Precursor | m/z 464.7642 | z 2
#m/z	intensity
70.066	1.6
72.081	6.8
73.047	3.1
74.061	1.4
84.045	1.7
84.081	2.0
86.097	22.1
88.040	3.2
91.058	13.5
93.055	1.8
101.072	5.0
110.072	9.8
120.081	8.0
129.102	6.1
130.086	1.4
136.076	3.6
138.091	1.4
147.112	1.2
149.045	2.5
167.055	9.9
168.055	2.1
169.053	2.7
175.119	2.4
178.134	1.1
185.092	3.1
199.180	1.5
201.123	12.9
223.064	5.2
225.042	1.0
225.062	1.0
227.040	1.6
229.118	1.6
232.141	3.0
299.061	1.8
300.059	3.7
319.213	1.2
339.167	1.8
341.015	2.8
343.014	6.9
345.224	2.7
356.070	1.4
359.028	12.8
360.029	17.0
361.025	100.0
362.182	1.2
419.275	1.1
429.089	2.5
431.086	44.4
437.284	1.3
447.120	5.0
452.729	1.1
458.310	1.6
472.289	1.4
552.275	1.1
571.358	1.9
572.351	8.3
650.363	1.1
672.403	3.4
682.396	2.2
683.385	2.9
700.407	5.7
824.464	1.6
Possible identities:
1) DLQNLLGR (almost certain, 99%)
Chemical formula: C39H69N13O13; Explained intensity: 19%; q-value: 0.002; Order not fixed by the main ion series: D1-L2
Explained peaks: 175.119: y1+; 232.141: y2+; 345.224: y3+; 458.310: y4+; 572.351: y5+; 700.407: y6+; 229.118: b2+; 683.385: y6-NH3+; 339.167: b3-H2O+; 88.040: a1+; 201.123: a2+; 84.045: Imm-Q-NH3; 86.097: Imm-L/I; 101.072: Imm-Q

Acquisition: The sample was sourced from Flavobacterium johnsoniae. Conditions of this sample: strain: CJ1827 (streptomycin-resistant derivative of ATCC 17061); material: cell lysate; medium: Casitone Yeast Extract (CYE); extract: anti-GFP co-immunoprecipitation after DSSO cross-linking. Enzymatic digestion was performed using trypsin. The measurements were made on Q Exactive Plus. Where isotope peaks gave a fragment's charge, it was converted to its singly charged m/z.